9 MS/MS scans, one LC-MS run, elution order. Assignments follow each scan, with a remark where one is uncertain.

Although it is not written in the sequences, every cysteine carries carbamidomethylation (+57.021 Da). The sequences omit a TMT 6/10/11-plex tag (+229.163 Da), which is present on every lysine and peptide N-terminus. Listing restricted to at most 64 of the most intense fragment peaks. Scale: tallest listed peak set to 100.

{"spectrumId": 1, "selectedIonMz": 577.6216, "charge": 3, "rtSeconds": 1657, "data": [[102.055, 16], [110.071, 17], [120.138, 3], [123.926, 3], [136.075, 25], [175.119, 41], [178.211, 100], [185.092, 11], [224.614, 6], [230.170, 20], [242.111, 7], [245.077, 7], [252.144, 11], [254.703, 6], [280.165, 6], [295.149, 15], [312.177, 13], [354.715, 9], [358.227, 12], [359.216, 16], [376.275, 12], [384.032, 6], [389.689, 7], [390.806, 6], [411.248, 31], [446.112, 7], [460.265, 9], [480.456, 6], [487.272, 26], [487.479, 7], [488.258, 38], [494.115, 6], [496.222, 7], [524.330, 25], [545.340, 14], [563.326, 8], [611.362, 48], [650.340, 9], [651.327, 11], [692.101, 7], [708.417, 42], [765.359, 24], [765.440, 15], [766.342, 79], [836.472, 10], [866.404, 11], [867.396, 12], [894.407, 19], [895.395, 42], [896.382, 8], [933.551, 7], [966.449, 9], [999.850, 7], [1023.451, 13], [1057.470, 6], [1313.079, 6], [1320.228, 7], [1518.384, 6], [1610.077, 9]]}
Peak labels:
* 175.12 = y(1)
* 312.18 = y(2)
* 411.25 = y(3)
* 524.33 = y(4)
* 611.36 = y(5)
* 708.42 = y(6)
* 354.72 = y(6)++
* 765.44 = y(7)
* 836.47 = y(8)
* 359.22 = b(1)
* 488.26 = b(2)
* 651.33 = b(3)
* 766.34 = b(4)
* 895.40 = b(5)
* 1023.45 = b(7)
* 295.15 = y(2)-NH3
* 460.27 = a(2)
* 867.40 = a(5)
* 185.09 = int(PS)
* 245.08 = int(DE)
* 102.06 = immonium E
* 110.07 = immonium H
* 136.08 = immonium Y
* 230.17 = whole tag
Candidates:
1. Q[+0.9840]EYDEAGPSIVHR (good)
Molecular formula: C72[13C]4H116N19[15N]O26; Backbone bonds with an ion: 12 of 12; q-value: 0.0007; Measured neutral mass: 1729.843 Da

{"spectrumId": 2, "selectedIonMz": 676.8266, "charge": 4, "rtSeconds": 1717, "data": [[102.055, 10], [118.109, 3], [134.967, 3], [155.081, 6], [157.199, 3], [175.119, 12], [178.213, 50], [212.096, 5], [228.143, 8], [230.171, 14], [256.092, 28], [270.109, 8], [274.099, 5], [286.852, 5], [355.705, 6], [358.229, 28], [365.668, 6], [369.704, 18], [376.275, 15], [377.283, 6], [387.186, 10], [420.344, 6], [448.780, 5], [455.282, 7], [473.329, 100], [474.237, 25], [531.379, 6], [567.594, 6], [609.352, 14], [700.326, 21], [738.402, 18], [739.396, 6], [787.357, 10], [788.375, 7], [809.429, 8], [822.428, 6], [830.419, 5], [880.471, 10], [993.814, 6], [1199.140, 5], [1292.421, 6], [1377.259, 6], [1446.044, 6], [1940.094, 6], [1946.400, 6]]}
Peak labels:
* 175.12 = y(1)
* 474.24 = y(4)
* 700.33 = y(6)
* 787.36 = y(7)
* 358.23 = b(2)
* 455.28 = b(3)
* 609.35 = b(5)
* 738.40 = b(6)
* 809.43 = b(7)
* 880.47 = b(8)
* 270.11 = int(PGD)
* 102.06 = immonium E
* 230.17 = whole tag
Candidates:
1. GAPPGEAAAPGDGPGGGGSGGLSPEPSDR selected as M+1 (good)
Molecular formula: C109[13C]4H176N33[15N]O43; Backbone bonds with an ion: 10 of 28; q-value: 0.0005; Measured neutral mass: 2703.277 Da (M+1 peak)

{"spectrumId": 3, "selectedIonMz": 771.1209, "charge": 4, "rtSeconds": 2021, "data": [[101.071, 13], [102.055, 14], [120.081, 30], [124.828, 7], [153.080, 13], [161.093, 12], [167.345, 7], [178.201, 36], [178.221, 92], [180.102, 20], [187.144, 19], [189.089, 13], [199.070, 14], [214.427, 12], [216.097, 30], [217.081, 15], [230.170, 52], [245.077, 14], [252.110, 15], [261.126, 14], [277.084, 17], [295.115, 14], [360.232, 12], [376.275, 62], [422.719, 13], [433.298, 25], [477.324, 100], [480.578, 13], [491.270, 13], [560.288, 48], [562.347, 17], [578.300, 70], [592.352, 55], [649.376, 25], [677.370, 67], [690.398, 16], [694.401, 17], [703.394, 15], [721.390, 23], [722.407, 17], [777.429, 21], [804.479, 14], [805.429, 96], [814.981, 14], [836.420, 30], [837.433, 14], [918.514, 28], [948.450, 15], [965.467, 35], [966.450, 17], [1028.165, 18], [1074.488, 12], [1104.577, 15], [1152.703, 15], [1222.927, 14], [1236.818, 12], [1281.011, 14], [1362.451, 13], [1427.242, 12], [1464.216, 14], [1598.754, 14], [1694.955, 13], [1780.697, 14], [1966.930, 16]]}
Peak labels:
* 376.28 = y(1)
* 477.32 = y(2)
* 592.35 = y(3)
* 721.39 = y(4)
* 836.42 = y(5)
* 965.47 = y(6)
* 491.27 = b(3)
* 578.30 = b(4)
* 677.37 = b(5)
* 805.43 = b(6)
* 918.51 = b(7)
* 703.39 = y(4)-H2O
* 948.45 = y(6)-NH3
* 560.29 = b(4)-H2O
* 649.38 = a(5)
* 777.43 = a(6)
* 161.09 = int(ST-CO)
* 189.09 = int(ST)
* 199.07 = int(ES-H2O)
* 216.10 = int(TN)
* 217.08 = int(ES)
* 245.08 = int(ED)
* 261.13 = int(LM[+15.9949])
* 277.08 = int(M[+15.9949]E)
* 101.07 = immonium Q
* 102.06 = immonium E
* 230.17 = whole tag
Candidates:
1. SSSSVQLM[+15.9949]ESSESTNTTIEDEDTK selected as M+2 (good)
Molecular formula: C118[13C]8H209N29[15N]2O55S; Backbone bonds with an ion: 11 of 23; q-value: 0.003; Measured neutral mass: 3080.454 Da (M+2 peak)

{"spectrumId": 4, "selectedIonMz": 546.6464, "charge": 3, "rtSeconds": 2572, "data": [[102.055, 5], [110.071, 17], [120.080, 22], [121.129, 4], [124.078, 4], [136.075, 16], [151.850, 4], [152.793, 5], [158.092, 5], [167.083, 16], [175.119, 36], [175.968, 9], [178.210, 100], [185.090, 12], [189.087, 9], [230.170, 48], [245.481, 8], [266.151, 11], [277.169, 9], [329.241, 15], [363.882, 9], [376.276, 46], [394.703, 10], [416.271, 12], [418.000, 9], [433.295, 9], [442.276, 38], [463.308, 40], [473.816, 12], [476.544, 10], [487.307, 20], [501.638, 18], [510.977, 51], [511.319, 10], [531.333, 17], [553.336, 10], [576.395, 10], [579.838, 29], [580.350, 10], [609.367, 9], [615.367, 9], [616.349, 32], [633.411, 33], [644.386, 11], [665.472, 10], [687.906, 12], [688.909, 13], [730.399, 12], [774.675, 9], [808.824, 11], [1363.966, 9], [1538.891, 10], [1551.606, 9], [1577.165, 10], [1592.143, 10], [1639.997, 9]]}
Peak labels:
* 376.28 = y(1)
* 463.31 = y(2)
* 576.40 = y(3)
* 633.41 = y(4)
* 329.24 = b(1)
* 416.27 = b(2)
* 487.31 = b(3)
* 616.35 = b(4)
* 730.40 = b(5)
* 102.06 = immonium E
* 120.08 = immonium F
* 230.17 = whole tag
Candidates:
1. VSAENQFGISK (firm)
Molecular formula: C67[13C]8H122N16[15N]2O22; Backbone bonds with an ion: 9 of 10; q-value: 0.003; Measured neutral mass: 1636.917 Da

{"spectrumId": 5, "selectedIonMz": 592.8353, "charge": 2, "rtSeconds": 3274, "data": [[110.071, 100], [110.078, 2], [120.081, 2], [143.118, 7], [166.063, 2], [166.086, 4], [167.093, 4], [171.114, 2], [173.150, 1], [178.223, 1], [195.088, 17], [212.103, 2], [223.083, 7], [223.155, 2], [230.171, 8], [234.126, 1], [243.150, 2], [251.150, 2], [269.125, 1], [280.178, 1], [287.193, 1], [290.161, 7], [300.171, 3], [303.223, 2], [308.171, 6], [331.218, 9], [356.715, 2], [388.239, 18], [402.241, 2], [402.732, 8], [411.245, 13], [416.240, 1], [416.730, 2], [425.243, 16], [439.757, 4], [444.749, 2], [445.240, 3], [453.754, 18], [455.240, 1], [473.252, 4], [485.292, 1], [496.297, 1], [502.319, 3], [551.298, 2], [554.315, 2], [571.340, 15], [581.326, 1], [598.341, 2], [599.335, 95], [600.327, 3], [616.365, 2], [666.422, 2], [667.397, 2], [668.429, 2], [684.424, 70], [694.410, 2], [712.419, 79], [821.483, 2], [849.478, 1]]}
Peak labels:
* 166.09 = y(1)
* 473.25 = y(4)
* 331.22 = b(1)
* 388.24 = b(2)
* 485.29 = b(3)
* 599.34 = b(4)
* 712.42 = b(5)
* 849.48 = b(6)
* 425.24 = b(6)++
* 453.75 = b(7)++
* 455.24 = y(4)-H2O
* 581.33 = b(4)-H2O
* 694.41 = b(5)-H2O
* 416.24 = b(6)-H2O++
* 416.73 = b(6)-NH3++
* 444.75 = b(7)-H2O++
* 445.24 = b(7)-NH3++
* 303.22 = a(1)
* 571.34 = a(4)
* 684.42 = a(5)
* 821.48 = a(6)
* 143.12 = int(GL-CO)
* 167.09 = int(HG-CO)
* 171.11 = int(GL)
* 195.09 = int(HG)
* 212.10 = int(PN)
* 223.16 = int(LH-CO)
* 251.15 = int(LH)
* 269.13 = int(GPN)
* 308.17 = int(LHG)
* 110.07 = immonium H
* 120.08 = immonium F
* 230.17 = whole tag
Candidates:
1. TGPNLHGLF (firm)
Molecular formula: C52[13C]4H86N13[15N]O14; Backbone bonds with an ion: 8 of 8; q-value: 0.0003; Measured neutral mass: 1183.656 Da

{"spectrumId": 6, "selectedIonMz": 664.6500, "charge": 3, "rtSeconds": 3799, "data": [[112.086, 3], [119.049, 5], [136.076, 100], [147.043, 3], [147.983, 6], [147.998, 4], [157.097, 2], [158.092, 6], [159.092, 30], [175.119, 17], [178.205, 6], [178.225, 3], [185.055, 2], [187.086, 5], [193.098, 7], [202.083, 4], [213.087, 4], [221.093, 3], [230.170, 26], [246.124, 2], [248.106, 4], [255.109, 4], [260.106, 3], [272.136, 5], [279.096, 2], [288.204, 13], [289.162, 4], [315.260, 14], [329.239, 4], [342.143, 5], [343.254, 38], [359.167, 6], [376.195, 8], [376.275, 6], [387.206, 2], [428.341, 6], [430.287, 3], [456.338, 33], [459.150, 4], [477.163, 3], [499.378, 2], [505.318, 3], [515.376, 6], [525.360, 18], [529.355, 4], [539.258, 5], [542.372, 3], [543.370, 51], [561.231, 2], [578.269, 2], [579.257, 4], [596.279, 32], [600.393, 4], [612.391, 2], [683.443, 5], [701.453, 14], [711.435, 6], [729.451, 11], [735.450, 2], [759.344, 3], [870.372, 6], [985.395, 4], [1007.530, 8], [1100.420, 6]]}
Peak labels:
* 175.12 = y(1)
* 289.16 = y(2)
* 376.20 = y(3)
* 539.26 = y(4)
* 596.28 = y(5)
* 759.34 = y(6)
* 985.40 = y(8)
* 1100.42 = y(9)
* 343.25 = b(1)
* 456.34 = b(2)
* 543.37 = b(3)
* 729.45 = b(4)
* 158.09 = y(1)-NH3
* 272.14 = y(2)-NH3
* 359.17 = y(3)-NH3
* 578.27 = y(5)-H2O
* 579.26 = y(5)-NH3
* 870.37 = y(7)-H2O
* 525.36 = b(3)-H2O
* 711.44 = b(4)-H2O
* 315.26 = a(1)
* 428.34 = a(2)
* 515.38 = a(3)
* 701.45 = a(4)
* 193.10 = int(YG-CO)
* 202.08 = int(SN)
* 221.09 = int(YG)
* 279.10 = int(YD)
* 387.21 = int(ISW)
* 112.09 = immonium R-NH3
* 136.08 = immonium Y
* 159.09 = immonium W
* 230.17 = whole tag
Candidates:
1. LISWYDN[-17.0265]EYGYSNR (fair)
Measured neutral mass: 1990.928 Da

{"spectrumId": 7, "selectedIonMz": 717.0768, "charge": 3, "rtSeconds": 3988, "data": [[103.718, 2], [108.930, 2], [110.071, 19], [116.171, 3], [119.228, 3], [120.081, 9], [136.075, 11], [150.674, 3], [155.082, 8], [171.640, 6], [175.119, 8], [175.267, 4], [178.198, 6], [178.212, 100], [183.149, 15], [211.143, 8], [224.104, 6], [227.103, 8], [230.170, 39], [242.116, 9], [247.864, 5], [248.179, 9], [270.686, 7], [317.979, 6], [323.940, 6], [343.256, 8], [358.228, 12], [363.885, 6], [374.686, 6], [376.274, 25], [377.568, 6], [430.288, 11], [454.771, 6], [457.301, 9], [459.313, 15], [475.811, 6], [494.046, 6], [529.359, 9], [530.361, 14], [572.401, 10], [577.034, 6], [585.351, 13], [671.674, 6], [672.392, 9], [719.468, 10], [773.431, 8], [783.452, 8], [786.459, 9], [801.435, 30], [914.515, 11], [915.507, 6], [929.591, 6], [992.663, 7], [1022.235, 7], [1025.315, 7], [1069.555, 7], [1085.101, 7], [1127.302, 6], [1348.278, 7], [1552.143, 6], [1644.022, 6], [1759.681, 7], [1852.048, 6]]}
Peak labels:
* 376.27 = y(1)
* 783.45 = y(4)
* 358.23 = b(1)
* 457.30 = b(2)
* 585.35 = b(3)
* 672.39 = b(4)
* 801.44 = b(5)
* 914.52 = b(6)
* 459.31 = y(2)-CH4SO
* 719.47 = y(4)-CH4SO
* 773.43 = y(12)-H2O++
* 224.10 = int(PGS-H2O)
* 242.12 = int(PGS)
* 120.08 = immonium F
* 230.17 = whole tag
Candidates:
1. QVQSEIPGSPIFLM[+15.9949]K selected as M+1 (good)
Molecular formula: C92[13C]8H164N20[15N]2O27S; Backbone bonds with an ion: 8 of 14; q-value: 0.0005; Measured neutral mass: 2148.209 Da (M+1 peak)

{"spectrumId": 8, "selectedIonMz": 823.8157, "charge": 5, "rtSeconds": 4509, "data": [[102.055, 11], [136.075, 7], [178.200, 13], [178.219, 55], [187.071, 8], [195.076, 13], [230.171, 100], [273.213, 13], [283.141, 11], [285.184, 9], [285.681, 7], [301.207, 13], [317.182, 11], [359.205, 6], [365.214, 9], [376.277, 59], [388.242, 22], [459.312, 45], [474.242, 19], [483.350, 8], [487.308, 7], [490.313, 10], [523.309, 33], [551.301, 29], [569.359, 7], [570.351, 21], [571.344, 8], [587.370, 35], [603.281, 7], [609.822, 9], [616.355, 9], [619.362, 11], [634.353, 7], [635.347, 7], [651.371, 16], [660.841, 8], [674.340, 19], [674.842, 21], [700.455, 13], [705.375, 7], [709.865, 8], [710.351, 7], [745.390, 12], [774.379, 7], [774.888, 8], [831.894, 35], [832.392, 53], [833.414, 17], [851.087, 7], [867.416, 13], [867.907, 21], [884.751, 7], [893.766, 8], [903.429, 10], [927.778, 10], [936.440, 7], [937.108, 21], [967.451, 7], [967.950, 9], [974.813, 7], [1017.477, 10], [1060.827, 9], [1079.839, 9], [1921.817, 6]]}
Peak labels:
* 376.28 = y(1)
* 523.31 = y(2)
* 651.37 = y(3)
* 474.24 = b(2)
* 603.28 = b(3)
* 609.82 = b(6)++
* 674.34 = b(7)++
* 709.87 = b(8)++
* 774.38 = b(9)++
* 831.89 = b(10)++
* 867.42 = b(11)++
* 967.45 = b(13)++
* 936.44 = b(18)+++
* 459.31 = y(2)-CH4SO
* 587.37 = y(3)-CH4SO
* 700.46 = y(4)-CH4SO
* 616.36 = int(EEK)
* 745.39 = int(EEKE)
* 102.06 = immonium E
* 230.17 = whole tag
* 674.84 = b(7)++ iso1
* 774.89 = b(9)++ iso1
* 832.39 = b(10)++ iso1
* 967.95 = b(13)++ iso1
Candidates:
1. EDEEKEEAEDAAEEEKEELEEGLLQM[+15.9949]K selected as M+3 (firm)
Molecular formula: C162[13C]16H287N35[15N]4O68S; Backbone bonds with an ion: 13 of 26; Measured neutral mass: 4114.042 Da (M+3 peak)

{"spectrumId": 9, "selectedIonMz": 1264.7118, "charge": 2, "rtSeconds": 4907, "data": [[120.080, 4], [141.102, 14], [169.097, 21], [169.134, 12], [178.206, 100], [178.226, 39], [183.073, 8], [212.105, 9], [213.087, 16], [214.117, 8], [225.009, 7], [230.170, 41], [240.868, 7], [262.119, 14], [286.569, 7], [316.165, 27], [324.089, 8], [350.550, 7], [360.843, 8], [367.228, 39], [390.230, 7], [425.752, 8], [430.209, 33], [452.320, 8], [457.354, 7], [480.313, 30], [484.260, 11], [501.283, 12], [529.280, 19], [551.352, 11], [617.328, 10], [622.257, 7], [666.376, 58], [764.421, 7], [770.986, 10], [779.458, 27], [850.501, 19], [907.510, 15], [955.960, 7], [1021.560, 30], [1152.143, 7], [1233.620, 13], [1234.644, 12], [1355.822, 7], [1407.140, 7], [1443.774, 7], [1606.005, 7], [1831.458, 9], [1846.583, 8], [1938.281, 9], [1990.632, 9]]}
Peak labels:
* 367.23 = b(1)
* 480.31 = b(2)
* 551.35 = b(3)
* 666.38 = b(4)
* 779.46 = b(5)
* 850.50 = b(6)
* 907.51 = b(7)
* 1021.56 = b(8)
* 452.32 = a(2)
* 316.17 = int(PAF)
* 430.21 = int(PAFN)
* 120.08 = immonium F
* 230.17 = whole tag
Candidates:
1. HIADLAGNPDLVLPVPAFNVIN (good)
Molecular formula: C114[13C]4H187N28[15N]O32; Backbone bonds with an ion: 8 of 21; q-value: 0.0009; Measured neutral mass: 2527.409 Da

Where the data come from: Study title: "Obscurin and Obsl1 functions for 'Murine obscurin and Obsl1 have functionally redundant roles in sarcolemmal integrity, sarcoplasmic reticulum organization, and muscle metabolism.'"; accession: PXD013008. The specimen is from Mus musculus. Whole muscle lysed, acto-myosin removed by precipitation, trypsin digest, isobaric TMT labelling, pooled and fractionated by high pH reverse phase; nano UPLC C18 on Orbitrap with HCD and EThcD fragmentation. Sample conditions: run type: fraction series; material: tibialis anterior muscle. The digestion used trypsin. Instrument: LTQ Orbitrap Elite; fragmentation: HCD.